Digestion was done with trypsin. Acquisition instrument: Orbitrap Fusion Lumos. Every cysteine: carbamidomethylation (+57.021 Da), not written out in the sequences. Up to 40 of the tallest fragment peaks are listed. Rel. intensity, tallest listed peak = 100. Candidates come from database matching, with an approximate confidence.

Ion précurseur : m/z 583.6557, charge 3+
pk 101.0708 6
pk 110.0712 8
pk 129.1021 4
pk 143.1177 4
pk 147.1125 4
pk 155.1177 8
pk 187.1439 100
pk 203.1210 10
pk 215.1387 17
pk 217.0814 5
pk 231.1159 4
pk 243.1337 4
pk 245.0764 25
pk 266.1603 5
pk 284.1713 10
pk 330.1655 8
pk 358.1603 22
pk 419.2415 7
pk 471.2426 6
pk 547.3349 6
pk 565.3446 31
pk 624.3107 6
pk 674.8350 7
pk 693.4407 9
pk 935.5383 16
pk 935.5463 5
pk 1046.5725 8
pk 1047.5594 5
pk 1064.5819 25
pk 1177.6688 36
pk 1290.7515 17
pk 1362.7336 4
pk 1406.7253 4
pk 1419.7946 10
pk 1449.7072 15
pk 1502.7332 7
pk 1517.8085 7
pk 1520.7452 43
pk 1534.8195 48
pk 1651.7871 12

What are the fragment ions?
101.07 -> Q immonium, 110.07 -> H immonium, 129.10 -> y(1)-H2O, 147.11 -> y(1), 187.14 -> a(2), 215.14 -> b(2), 217.08 -> internal DE-CO, 243.13 -> internal EI, 245.08 -> internal DE, 266.16 -> y(2)-H2O, 284.17 -> y(2), 330.17 -> b(3), 358.16 -> internal LDE, 419.24 -> internal PALH, 471.24 -> internal LDEI, 565.34 -> y(5), 693.44 -> y(6), 935.54 -> y(8), 1046.57 -> y(9)-H2O, 1047.56 -> y(9)-NH3, 1064.58 -> y(9), 1177.67 -> y(10), 1290.75 -> y(11), 1419.79 -> y(12), 1534.82 -> y(13)

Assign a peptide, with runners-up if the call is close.
1) TLDEILENQKPALHK: 99%

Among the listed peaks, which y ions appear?
y1, y2, y5, y6, y8, y9, y10, y11, y12 and y13.

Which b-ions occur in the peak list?
b2 and b3.